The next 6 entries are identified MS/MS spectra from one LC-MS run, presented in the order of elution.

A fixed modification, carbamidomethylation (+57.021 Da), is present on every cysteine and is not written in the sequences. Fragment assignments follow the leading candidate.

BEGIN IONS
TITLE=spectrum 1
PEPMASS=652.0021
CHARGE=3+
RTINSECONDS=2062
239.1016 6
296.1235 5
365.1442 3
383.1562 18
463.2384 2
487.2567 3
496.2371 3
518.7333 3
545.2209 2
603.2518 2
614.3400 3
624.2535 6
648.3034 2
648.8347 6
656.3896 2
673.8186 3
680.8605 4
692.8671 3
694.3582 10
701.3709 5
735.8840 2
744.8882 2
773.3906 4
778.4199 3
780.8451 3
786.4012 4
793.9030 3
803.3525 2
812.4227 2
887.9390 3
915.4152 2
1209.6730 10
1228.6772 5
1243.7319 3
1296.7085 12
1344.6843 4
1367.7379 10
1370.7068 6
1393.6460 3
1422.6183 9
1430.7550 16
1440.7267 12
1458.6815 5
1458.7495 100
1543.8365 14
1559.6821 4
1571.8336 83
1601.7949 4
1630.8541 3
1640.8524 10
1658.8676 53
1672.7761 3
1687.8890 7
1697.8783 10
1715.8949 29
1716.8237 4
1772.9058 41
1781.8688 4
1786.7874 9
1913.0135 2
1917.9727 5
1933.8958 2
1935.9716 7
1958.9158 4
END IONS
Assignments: 239.1016: y_2; 296.1235: y_3; 383.1562: y_4; 496.2371: y_5; 656.3896: b_7; 614.3400: b_14++; 694.3582: b_15++; 1458.7495: b_16; 1571.8336: b_17; 1658.8676: b_18; 1715.8949: b_19; 1772.9058: b_20; 365.1442: y_4-H2O; 1209.6730: b_14-H2O; 1440.7267: b_16-H2O; 1640.8524: b_18-H2O; 1697.8783: b_19-H2O; 1430.7550: a_16; 1543.8365: a_17; 1687.8890: a_19
Call: GLGGSKRISIGGGSCAISGGY
How sure: 0.90

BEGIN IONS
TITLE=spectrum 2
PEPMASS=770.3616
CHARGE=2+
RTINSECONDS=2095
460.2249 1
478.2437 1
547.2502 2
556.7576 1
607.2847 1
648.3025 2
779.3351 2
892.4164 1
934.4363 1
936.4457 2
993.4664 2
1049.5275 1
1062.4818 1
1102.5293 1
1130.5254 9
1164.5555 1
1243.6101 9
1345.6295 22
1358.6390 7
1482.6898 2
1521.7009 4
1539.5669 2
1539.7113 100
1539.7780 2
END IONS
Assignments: 547.2502: y_4; 648.3025: y_5; 1062.4818: y_9; 1345.6295: y_12; 1482.6898: y_13; 478.2437: b_5; 607.2847: b_6; 779.3351: b_8; 892.4164: b_9; 993.4664: b_10; 1130.5254: b_11; 1243.6101: b_12; 1358.6390: b_13; 556.7576: b_11-H2O++; 1102.5293: a_11; 1539.7113: precursor
Call: GHPSVEGDITHIDY
How sure: 0.99

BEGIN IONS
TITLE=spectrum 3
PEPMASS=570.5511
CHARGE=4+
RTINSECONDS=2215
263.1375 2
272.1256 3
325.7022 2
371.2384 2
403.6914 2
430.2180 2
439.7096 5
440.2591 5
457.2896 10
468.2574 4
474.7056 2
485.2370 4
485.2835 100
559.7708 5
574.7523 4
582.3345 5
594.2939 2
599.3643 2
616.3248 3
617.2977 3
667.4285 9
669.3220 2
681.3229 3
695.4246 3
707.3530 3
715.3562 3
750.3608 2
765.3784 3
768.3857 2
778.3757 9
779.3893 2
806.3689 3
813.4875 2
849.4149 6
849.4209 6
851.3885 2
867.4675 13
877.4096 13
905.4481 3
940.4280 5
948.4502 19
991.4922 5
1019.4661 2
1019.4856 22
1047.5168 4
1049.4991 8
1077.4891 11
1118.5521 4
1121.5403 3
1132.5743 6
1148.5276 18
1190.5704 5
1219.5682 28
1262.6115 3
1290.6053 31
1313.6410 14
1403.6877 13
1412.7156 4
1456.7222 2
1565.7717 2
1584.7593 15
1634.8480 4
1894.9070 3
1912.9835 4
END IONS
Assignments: 1313.6410: y_12; 1412.7156: y_13; 1584.7593: y_15; 849.4209: y_16++; 371.2384: b_3; 485.2835: b_4; 582.3345: b_5; 695.4246: b_6; 867.4675: b_8; 1634.8480: b_15; 468.2574: b_4-NH3; 457.2896: a_4; 667.4285: a_6; 272.1256: GDV internal
Call: TRLNPIGDVPSPRACHAAALY
How sure: 0.90

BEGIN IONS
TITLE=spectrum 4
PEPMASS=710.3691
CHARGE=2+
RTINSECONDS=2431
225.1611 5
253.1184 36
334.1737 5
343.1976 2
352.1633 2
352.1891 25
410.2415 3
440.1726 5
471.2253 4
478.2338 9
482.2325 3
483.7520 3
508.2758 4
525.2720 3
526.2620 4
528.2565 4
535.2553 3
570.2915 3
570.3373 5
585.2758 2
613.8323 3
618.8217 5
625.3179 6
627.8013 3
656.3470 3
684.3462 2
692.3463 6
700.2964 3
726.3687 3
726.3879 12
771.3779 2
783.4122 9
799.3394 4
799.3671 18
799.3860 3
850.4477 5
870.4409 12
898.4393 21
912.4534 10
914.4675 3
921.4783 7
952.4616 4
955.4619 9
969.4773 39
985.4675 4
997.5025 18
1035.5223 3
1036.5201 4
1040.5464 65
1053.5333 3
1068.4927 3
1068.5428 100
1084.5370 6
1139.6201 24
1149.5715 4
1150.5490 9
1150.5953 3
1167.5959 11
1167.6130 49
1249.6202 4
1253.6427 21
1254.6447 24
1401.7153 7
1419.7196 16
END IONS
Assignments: 253.1184: y_2; 352.1891: y_3; 508.2758: y_5; 850.4477: y_8; 921.4783: y_9; 1035.5223: y_10; 1150.5490: y_11; 1249.6202: y_12; 625.3179: y_12++; 570.2915: b_6; 726.3879: b_7; 783.4122: b_8; 912.4534: b_9; 969.4773: b_10; 1068.5428: b_11; 1167.6130: b_12; 1254.6447: b_13; 334.1737: y_3-H2O; 526.2620: b_11-NH3++; 1150.5953: b_12-NH3; 618.8217: b_13-H2O++; 1040.5464: a_11; 1139.6201: a_12; 1419.7196: precursor; 343.1976: GVVS internal; 1036.5201: y_10 iso1
Call: GIVDNARGEGVVSF
How sure: 0.99

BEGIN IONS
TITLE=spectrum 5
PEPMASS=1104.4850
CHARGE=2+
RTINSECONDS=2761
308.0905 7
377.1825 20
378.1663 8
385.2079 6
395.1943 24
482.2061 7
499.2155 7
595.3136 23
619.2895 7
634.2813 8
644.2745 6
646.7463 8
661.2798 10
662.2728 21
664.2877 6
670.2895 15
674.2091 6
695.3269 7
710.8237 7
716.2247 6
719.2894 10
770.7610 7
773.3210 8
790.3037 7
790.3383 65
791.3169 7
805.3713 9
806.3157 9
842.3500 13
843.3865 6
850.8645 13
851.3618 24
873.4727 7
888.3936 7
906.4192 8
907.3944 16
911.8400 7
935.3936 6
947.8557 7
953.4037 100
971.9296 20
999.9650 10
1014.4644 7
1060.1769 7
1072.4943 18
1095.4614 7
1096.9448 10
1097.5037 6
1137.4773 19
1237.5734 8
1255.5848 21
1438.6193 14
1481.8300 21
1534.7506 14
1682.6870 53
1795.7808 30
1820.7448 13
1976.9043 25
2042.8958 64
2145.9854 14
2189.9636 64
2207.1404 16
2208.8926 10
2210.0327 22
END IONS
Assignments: 395.1943: y_3; 595.3136: y_5; 1255.5848: y_11; 499.2155: b_5; 662.2728: b_6; 790.3383: b_7; 953.4037: b_8; 1137.4773: b_10; 2042.8958: b_18; 377.1825: y_3-H2O; 378.1663: y_3-NH3; 1237.5734: y_11-H2O; 644.2745: b_6-H2O; 773.3210: b_7-NH3; 935.3936: b_8-H2O; 1682.6870: b_15-H2O; 1795.7808: b_16-H2O; 634.2813: a_6; 661.2798: PSPSYE internal
Call: APDQSYQYPSPSYESIQTF
How sure: 0.90

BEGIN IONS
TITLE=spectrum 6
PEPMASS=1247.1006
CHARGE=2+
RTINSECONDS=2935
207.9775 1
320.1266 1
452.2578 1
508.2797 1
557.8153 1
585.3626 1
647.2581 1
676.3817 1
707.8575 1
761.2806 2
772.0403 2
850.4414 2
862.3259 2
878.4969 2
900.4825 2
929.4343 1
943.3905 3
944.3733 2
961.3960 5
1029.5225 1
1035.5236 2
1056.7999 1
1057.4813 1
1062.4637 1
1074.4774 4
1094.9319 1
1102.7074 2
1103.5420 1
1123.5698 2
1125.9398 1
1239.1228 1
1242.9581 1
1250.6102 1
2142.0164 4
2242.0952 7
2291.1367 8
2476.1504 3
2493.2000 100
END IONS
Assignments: 508.2797: y_5; 850.4414: y_8; 1035.5236: y_10; 2291.1367: y_22; 761.2806: b_7; 862.3259: b_8; 961.3960: b_9; 1074.4774: b_10; 2142.0164: b_21; 943.3905: b_9-H2O; 944.3733: b_9-NH3; 2493.2000: precursor
Call: SDPTMNDTVLGIVDNARGEGVVSF
How sure: 0.90

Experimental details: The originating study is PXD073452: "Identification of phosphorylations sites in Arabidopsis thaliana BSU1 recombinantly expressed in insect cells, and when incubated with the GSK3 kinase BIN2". Sample origin: Arabidopsis thaliana. The study maps in vitro phosphorylation sites of the Arabidopsis phosphatase BSU1 (Kelch domain, phosphatase domain and full-length protein) expressed in baculovirus-infected insect cells. The proteins were analysed alone (control) or after incubation with the GSK3 kinase BIN2 expressed in E. coli, with ATP and MgCl2. The protein sample was treated with chymotrypsin for digestion.